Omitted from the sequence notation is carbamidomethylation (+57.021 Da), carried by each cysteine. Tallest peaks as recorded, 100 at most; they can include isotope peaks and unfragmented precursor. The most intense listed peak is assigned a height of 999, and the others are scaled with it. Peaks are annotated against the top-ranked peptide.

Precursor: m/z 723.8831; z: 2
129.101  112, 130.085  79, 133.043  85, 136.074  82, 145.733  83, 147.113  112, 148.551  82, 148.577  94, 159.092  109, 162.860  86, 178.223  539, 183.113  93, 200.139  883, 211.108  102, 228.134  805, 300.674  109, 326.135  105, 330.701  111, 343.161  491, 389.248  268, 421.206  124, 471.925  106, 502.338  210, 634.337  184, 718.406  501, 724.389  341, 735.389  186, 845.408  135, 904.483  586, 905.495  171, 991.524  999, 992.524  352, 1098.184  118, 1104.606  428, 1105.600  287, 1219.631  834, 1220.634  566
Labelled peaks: 147.11 y1 | 389.25 y2 | 502.34 y3 | 718.41 y5 | 904.48 y6 | 991.52 y7 | 1104.61 y8 | 1219.63 y9 | 228.13 b2 | 343.16 b3 | 129.10 y1-18 | 130.09 y1-17 | 211.11 b2-17 | 326.14 b3-17 | 200.14 a2 | 159.09 imm W | 992.52 y7 iso1 | 1105.60 y8 iso1 | 1220.63 y9 iso1
Potential peptides:
#1 NLDLSWSELK(+114.04)K, probability 0.99
Calculated mass: 1445.7514 Da
Share of listed intensity explained: 74%
Bond coverage: 8 of 10
Measured neutral mass: 1445.752 Da

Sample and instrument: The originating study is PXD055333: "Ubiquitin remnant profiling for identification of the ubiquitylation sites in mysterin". Species of origin: Homo sapiens. Digestion protease: trypsin. Fragmentation was carried out by HCD, with Orbitrap Fusion Lumos as the instrument.